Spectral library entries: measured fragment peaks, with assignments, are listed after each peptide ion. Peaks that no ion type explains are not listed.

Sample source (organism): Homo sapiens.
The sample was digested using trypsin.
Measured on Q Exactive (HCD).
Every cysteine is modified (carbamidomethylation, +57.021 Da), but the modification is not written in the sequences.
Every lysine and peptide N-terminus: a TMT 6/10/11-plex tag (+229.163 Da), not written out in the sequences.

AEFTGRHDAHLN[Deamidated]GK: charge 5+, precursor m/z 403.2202
    120.081|71% F immonium
    181.108|5% int. AH-CO
    209.103|11% int. AH
    230.170|73% intact tag
    253.093|4% int. HD
    273.212|25% a1
    301.207|68% b1
    315.177|5% int. TGR
    376.275|36% y1
    412.240|5% b2-H2O
    430.250|69% b2
    433.297|100% y2
    446.246|6% b6(2+)
    466.216|14% int. GRHD
    530.314|4% y3-H2O
    531.301|6% y3-NH3
    548.324|54% y3
    563.288|10% b8-H2O(2+)
    572.290|15% b8(2+)
    577.318|8% b3
    598.804|5% b9-H2O(2+)
    599.305|6% b9-H2O(2+) iso1
    607.809|5% b9(2+)
    661.408|20% y4
Chance of being right: 0.99

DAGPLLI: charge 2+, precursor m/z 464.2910
    132.102|6% y1
    230.171|4% intact tag
    245.186|6% y2
    345.198|14% b1
    388.240|8% a2
    416.235|16% b2
    445.262|3% a3
    455.246|2% b3-H2O
    473.256|100% b3
    542.315|2% a4
    570.310|30% b4
    655.399|58% a5
    683.394|41% b5
    768.483|3% a6
    796.479|2% b6
Chance of being right: 0.99